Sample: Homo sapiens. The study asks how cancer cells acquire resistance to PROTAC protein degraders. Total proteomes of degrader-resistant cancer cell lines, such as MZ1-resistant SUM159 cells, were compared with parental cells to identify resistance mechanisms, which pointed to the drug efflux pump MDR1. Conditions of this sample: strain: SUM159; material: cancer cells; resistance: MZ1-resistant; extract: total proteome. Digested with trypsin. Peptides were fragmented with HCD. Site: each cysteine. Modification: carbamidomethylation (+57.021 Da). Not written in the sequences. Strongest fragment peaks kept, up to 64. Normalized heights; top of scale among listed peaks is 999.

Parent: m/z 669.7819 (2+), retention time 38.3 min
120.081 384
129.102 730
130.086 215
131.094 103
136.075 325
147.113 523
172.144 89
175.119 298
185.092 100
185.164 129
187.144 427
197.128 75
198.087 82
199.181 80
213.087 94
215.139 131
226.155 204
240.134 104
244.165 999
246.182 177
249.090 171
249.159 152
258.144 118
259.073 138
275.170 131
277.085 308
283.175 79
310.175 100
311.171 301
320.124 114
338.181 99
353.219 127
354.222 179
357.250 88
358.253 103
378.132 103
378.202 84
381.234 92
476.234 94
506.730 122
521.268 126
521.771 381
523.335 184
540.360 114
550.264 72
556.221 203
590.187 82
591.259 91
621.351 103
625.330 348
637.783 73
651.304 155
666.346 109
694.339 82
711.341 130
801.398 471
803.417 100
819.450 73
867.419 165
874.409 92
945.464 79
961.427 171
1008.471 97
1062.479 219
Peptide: M(ox)ETCPLDDDVK
Probability correct: 99%
Alternatives: none in contention
Chemical formula: C53H87N13O23S2 | Monoisotopic mass: 1337.5479 Da | Error: +1.0 ppm | Explained intensity: 32% | Bonds covered: 7 of 10 | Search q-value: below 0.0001 | Protein match: Utrophin (UTRN, P46939) | Taxon: Homo sapiens | Precursor neutral mass: 1337.549 Da | Stretches of unproven order: M1-E2, P5-L6
Labelled peaks: 129.102 y1-H2O, 130.086 y1-NH3, 147.113 y1, 213.087 b2-CH4SO, 246.182 y2, 249.090 a2, 259.073 b2-H2O, 277.085 b2, 378.132 b3, 476.234 y4, 556.221 PLDDD internal, 591.259 y5, 637.783 precursor-CH4SO^2+, 801.398 y7, 961.427 y8, 1062.479 y9